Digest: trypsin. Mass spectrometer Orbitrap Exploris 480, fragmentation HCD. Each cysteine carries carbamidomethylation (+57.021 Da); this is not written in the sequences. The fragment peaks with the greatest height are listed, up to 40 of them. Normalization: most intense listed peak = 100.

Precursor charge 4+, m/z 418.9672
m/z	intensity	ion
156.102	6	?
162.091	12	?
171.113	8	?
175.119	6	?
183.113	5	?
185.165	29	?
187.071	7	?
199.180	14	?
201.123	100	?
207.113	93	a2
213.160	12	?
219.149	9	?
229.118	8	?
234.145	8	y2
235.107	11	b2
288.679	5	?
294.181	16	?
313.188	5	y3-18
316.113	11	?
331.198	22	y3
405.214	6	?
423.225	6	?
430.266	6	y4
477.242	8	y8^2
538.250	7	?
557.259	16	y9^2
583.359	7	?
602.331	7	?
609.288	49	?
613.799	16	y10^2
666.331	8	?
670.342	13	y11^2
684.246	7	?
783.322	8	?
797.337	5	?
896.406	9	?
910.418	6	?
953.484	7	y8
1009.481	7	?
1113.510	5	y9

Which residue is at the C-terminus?
It is lysine (K).

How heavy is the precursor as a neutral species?
The neutral mass is 1671.840 Da, from (m/z − 1.00728) × 4.

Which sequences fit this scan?
SFVLICHDRDVPSK
Posterior probability: 99%
Close rivals: nothing close

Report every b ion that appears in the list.
b2.

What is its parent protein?
Phospholipid-binding protein (ybhB, Q1LRC1), residues 50 to 63.

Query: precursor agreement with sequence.
m/z (calc) = 418.9673; error = -0.3 ppm.